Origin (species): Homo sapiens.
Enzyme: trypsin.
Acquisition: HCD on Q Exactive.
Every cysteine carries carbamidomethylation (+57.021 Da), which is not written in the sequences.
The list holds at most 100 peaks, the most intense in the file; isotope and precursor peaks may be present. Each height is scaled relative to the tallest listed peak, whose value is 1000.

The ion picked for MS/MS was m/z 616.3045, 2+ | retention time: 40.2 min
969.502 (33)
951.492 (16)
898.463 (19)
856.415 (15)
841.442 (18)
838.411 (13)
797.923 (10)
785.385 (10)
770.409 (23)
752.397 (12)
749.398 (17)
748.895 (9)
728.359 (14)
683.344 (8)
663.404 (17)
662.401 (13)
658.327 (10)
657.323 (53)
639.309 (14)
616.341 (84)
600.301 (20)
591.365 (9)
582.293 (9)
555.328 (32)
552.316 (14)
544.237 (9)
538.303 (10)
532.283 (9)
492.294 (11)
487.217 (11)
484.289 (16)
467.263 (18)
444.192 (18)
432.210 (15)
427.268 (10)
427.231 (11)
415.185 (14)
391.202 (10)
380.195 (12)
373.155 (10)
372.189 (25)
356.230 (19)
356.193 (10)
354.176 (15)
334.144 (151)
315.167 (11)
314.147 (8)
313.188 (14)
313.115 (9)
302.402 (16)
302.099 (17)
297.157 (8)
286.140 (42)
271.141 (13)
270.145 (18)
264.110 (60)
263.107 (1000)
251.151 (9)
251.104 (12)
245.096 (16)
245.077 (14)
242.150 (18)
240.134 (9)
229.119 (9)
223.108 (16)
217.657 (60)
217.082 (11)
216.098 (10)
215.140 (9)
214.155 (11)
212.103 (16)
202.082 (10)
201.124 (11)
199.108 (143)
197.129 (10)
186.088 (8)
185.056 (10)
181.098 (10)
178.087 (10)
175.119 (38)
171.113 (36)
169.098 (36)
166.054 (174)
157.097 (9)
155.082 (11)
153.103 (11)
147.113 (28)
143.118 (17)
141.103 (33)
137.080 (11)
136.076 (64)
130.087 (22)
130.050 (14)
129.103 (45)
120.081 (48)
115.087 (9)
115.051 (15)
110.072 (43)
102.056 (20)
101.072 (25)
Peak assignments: 166.054 [y1]; 263.107 [y2]; 334.144 [y3]; 171.113 [b2]; 286.140 [b3]; 415.185 [b4]; 657.323 [b5]; 770.409 [b6]; 898.463 [b7]; 969.502 [b8]; 199.108 [y2-CH4SO]; 245.096 [y2-H2O]; 270.145 [y3-CH4SO]; 444.192 [y4-H2O]; 153.103 [b2-H2O]; 639.309 [b5-H2O]; 752.397 [b6-H2O]; 951.492 [b8-H2O]; 143.118 [a2]; 141.103 [int. AP-CO]; 169.098 [int. AP]; 214.155 [int. LQ-CO]; 217.082 [int. DE-CO]; 242.150 [int. LQ]; 245.077 [int. DE]; 297.157 [int. QAP]; 302.099 [int. GDE]; 313.188 [int. LQA]; 354.176 [int. EK[+114.0429]-H2O]; 356.230 [int. K[+114.0429]L]; 372.189 [int. EK[+114.0429]]; 484.289 [int. K[+114.0429]LQ]; 487.217 [int. DEK[+114.0429]]; 544.237 [int. GDEK[+114.0429]]; 555.328 [int. K[+114.0429]LQA]; 600.301 [int. DEK[+114.0429]L]; 101.072 [immonium Q]; 102.056 [immonium E]; 264.110 [y2 13C]; 658.327 [b5 13C]
Likeliest peptide: LGDEK[+114.0429]LQAPM[+15.9949], almost certain, 99%
Chemical formula: C51H86N14O19S
Calculated monoisotopic mass: 1230.5914 Da
Intensity explained: 69%
Taxon: Homo sapiens
Peptide ends: one end was not made by the enzyme
Residues the ladder does not order: L1-G2